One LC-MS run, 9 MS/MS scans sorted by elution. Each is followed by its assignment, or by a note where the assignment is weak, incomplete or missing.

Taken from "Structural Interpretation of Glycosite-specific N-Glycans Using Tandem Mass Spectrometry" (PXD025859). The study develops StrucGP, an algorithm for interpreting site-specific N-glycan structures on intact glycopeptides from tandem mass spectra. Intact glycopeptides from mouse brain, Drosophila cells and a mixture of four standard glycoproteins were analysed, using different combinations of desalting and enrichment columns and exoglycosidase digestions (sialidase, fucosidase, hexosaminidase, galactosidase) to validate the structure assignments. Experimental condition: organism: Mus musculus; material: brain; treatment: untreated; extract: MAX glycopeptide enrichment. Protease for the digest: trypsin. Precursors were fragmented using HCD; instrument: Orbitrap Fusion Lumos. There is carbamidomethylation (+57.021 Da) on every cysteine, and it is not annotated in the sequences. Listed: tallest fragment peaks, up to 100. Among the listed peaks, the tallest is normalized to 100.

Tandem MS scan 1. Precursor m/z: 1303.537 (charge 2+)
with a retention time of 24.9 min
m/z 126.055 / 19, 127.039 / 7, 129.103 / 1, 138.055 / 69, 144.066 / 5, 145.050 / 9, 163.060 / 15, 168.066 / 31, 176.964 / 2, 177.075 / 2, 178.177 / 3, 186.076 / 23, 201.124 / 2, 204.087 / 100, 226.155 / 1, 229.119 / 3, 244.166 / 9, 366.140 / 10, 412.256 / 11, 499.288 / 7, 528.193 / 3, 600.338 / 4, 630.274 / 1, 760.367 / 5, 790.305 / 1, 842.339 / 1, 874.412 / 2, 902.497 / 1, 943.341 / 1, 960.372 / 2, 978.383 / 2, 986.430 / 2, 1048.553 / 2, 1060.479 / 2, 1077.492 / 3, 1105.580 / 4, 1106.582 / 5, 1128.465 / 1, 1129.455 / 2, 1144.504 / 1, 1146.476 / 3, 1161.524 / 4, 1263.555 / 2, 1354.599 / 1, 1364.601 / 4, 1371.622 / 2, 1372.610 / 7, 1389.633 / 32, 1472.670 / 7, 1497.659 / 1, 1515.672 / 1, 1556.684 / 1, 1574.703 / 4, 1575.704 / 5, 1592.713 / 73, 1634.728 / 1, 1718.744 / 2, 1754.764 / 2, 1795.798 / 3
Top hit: VETGEN[+1216.4229]CTSPAPK
Confidence: fairly confident, 90%
Close rivals: none
Elemental formula: C102H168N18O58S
Peak annotations: 129.103 y1-H2O, 138.055 oxonium HexNAc fragment, 144.066 oxonium HexNAc fragment, 168.066 oxonium HexNAc-2H2O, 186.076 oxonium HexNAc-H2O, 201.124 a2, 204.087 oxonium HexNAc, 226.155 y2-H2O, 229.119 b2, 244.166 y2, 366.140 oxonium HexHexNAc, 412.256 y4, 499.288 y5, 528.193 oxonium Hex2HexNAc, 600.338 y6, 630.274 b6, 760.367 y7, 790.305 b7, 874.412 y8, 960.372 b9-H2O, 978.383 b9, 986.430 y9-NH3, 1060.479 y10, 1128.465 b11-H2O, 1129.455 b11-NH3, 1144.504 y11-NH3, 1146.476 b11, 1161.524 y11, 1389.633 Y0, 1592.713 Y1, 1795.798 Y2

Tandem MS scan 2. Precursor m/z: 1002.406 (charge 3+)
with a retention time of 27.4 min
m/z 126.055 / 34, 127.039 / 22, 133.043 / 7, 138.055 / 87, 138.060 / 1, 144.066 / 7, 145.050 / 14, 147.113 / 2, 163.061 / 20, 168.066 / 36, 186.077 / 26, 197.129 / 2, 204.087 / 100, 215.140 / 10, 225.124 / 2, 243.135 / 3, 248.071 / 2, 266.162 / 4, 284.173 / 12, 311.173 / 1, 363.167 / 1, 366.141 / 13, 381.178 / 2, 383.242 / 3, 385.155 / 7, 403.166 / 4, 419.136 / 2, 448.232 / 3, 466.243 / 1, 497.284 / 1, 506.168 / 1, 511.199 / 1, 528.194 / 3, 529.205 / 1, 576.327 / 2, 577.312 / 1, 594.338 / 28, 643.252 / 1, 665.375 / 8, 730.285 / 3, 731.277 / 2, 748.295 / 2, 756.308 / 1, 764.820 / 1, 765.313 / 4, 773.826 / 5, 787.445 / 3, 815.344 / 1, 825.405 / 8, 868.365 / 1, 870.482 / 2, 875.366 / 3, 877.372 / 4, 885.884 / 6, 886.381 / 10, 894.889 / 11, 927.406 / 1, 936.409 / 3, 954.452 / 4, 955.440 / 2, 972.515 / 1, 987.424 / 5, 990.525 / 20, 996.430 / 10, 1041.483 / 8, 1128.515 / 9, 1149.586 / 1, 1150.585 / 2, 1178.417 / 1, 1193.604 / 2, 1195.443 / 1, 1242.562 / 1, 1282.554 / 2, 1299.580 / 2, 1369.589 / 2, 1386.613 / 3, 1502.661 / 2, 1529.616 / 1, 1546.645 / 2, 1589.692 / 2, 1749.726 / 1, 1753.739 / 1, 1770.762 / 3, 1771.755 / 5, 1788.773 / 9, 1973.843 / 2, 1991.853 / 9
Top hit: none found

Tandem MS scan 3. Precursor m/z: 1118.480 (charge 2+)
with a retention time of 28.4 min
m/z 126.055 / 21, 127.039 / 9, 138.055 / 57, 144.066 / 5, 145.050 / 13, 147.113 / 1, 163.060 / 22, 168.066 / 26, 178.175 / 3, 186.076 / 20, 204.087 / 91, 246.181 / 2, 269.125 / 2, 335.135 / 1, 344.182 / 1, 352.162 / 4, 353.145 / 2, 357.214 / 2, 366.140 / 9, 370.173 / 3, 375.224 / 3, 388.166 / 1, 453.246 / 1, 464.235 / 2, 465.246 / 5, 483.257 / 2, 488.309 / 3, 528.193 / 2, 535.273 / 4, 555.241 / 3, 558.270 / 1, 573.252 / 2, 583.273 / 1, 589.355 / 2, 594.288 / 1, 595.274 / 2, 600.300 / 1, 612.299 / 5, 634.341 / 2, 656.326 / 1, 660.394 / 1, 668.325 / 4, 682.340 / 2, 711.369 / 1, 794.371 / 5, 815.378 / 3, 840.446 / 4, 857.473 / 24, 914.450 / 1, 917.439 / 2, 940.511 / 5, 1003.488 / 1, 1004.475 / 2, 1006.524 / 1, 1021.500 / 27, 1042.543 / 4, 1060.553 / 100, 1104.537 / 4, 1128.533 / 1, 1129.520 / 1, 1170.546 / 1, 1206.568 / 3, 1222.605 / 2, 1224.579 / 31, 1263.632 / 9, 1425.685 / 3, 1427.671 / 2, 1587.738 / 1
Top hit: not identified

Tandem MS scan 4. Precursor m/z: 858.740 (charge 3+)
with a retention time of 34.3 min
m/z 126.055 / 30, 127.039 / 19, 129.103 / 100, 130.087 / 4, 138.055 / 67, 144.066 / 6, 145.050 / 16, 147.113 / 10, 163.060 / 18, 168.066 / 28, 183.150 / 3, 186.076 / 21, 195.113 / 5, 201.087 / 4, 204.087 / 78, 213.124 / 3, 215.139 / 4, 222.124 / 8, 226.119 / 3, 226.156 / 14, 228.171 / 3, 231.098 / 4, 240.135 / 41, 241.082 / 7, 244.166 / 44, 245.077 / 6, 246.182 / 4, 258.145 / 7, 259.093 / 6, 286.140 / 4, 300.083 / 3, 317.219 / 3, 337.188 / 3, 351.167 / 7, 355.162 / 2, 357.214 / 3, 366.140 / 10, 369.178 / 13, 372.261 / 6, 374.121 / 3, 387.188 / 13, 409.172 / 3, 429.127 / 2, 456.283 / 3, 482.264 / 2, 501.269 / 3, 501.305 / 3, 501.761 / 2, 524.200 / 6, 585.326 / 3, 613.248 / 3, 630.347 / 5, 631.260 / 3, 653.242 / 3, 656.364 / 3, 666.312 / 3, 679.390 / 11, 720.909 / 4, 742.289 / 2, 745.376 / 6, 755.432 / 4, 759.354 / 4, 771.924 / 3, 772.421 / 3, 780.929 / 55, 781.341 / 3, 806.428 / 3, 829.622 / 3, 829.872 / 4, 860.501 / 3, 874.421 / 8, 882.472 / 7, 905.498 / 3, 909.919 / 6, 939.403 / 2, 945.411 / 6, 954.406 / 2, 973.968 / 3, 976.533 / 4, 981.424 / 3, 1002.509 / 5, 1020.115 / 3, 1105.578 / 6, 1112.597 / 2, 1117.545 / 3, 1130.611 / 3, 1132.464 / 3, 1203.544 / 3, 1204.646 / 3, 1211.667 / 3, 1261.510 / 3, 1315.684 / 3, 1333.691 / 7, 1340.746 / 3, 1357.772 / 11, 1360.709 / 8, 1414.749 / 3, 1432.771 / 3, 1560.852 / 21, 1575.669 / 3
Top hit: KVEVEAVN[+1216.4229]ATAVK
Confidence: fairly confident, 90%
Close rivals: none
Elemental formula: C105H180N18O55
Peak annotations: 129.103 y1-H2O, 130.087 y1-NH3, 138.055 oxonium HexNAc fragment, 144.066 oxonium HexNAc fragment, 147.113 y1, 168.066 oxonium HexNAc-2H2O, 186.076 oxonium HexNAc-H2O, 204.087 oxonium HexNAc, 228.171 b2, 246.182 y2, 317.219 y3, 357.214 b3, 366.140 oxonium HexHexNAc, 456.283 b4, 585.326 b5, 656.364 b6, 679.390 Y0++, 755.432 b7, 780.929 Y1++, 882.472 Y2++, 1112.597 b11, 1130.611 y11, 1211.667 b12, 1357.772 Y0, 1560.852 Y1

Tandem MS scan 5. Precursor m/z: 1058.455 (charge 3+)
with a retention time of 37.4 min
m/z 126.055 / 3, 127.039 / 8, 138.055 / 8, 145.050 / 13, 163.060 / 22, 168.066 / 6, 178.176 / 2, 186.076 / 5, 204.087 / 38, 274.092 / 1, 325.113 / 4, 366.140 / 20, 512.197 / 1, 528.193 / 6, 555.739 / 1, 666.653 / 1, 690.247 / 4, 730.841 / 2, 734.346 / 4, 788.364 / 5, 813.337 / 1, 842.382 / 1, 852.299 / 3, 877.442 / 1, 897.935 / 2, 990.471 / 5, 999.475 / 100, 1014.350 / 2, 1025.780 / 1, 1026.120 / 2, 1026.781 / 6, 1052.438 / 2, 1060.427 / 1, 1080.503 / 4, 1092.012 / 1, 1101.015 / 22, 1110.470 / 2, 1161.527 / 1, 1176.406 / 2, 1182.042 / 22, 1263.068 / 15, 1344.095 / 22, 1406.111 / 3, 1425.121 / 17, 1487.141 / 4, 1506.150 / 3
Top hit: no peptide assigned

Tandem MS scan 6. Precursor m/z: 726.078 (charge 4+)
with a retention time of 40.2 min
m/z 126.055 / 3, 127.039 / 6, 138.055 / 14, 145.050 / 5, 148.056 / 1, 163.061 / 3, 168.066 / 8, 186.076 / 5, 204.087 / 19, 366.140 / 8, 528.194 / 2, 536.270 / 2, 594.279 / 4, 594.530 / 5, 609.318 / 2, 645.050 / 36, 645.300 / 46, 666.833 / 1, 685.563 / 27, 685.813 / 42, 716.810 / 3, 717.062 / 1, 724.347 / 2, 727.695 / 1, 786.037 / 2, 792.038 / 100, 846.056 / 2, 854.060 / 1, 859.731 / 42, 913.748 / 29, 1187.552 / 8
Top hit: unidentified

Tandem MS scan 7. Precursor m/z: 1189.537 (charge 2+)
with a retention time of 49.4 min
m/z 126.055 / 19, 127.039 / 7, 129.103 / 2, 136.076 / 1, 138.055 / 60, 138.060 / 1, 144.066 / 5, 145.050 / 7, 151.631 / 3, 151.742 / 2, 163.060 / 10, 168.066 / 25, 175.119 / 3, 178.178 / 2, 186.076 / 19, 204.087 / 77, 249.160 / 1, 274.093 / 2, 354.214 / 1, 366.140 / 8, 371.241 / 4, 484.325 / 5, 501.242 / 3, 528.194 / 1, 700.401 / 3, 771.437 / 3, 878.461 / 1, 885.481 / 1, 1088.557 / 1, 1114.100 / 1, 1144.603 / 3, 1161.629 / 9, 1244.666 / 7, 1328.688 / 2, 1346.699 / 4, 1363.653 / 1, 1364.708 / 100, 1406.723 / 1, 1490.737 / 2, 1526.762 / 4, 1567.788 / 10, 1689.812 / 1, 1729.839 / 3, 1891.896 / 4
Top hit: IYNASELPVR plus an N-glycan near 1216 Da; its composition is open
Confidence: fairly confident, 90%
Close rivals: none
Peak annotations: 136.076 immonium Y, 138.055 oxonium HexNAc fragment, 144.066 oxonium HexNAc fragment, 168.066 oxonium HexNAc-2H2O, 175.119 y1, 186.076 oxonium HexNAc-H2O, 204.087 oxonium HexNAc, 249.160 a2, 354.214 y3-NH3, 366.140 oxonium HexHexNAc, 371.241 y3, 484.325 y4, 528.194 oxonium Hex2HexNAc, 700.401 y6, 771.437 y7, 885.481 y8, 1161.629 Y0, 1364.708 Y1, 1567.788 Y2, 1729.839 Y3, 1891.896 Y4

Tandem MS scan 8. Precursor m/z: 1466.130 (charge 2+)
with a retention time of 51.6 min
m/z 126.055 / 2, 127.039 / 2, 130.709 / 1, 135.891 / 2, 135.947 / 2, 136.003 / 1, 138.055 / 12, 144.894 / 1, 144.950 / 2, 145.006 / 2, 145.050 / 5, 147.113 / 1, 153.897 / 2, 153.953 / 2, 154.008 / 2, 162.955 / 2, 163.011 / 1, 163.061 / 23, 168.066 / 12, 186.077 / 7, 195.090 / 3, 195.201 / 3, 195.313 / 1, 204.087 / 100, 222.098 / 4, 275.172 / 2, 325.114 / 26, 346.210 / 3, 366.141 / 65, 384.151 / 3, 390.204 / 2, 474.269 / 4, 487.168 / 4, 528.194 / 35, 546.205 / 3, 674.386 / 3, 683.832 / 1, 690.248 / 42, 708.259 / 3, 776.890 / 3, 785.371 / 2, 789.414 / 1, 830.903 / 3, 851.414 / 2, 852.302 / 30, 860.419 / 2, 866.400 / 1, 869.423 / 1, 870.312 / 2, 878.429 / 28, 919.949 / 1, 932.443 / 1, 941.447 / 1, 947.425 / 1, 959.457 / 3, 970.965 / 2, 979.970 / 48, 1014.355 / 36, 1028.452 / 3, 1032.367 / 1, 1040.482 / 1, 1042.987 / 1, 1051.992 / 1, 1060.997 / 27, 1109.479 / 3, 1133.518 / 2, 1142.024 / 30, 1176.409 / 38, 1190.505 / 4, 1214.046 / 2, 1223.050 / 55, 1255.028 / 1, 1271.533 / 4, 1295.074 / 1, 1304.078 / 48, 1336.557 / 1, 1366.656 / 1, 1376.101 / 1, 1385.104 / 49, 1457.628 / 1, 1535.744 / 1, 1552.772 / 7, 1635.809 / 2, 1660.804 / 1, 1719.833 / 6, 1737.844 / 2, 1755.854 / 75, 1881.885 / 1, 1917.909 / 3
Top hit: FLEPYN[+1378.4757]DSIQAQK
Confidence: fairly confident, 90%
Close rivals: none
Elemental formula: C122H191N19O63
Peak annotations: 138.055 oxonium HexNAc fragment, 147.113 y1, 168.066 oxonium HexNAc-2H2O, 186.077 oxonium HexNAc-H2O, 204.087 oxonium HexNAc, 275.172 y2, 346.210 y3, 366.141 oxonium HexHexNAc, 390.204 b3, 474.269 y4, 528.194 oxonium Hex2HexNAc, 674.386 y6, 776.890 Y0++, 789.414 y7, 878.429 Y1++, 979.970 Y2++, 1060.997 Y3++, 1142.024 Y4++, 1223.050 Y5++, 1552.772 Y0, 1755.854 Y1

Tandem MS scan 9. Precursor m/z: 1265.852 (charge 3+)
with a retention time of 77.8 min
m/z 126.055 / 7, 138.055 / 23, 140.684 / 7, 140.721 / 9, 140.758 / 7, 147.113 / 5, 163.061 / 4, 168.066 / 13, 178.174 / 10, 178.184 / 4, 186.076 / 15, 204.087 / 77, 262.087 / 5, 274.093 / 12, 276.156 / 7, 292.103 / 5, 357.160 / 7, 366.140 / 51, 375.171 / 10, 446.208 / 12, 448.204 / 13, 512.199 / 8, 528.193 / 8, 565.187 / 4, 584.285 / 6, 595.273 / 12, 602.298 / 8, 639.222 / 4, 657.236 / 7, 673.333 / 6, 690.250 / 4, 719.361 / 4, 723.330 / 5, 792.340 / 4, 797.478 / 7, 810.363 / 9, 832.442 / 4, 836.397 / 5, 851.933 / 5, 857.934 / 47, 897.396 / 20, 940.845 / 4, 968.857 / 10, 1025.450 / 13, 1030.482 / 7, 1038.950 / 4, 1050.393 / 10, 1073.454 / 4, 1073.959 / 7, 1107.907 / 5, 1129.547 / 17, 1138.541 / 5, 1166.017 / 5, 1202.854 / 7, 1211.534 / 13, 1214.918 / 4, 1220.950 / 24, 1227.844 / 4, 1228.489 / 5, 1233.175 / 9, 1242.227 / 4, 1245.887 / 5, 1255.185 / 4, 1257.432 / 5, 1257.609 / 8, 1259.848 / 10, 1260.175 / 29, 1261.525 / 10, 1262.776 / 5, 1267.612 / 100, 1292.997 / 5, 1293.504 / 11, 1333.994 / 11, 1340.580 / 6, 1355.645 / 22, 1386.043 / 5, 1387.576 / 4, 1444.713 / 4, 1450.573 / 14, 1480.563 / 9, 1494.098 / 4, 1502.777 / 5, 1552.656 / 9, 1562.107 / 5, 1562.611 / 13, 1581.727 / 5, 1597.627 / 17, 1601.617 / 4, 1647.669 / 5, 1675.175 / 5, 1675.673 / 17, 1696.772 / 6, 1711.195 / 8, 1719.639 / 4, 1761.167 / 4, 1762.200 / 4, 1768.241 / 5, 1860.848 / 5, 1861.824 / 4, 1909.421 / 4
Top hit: none found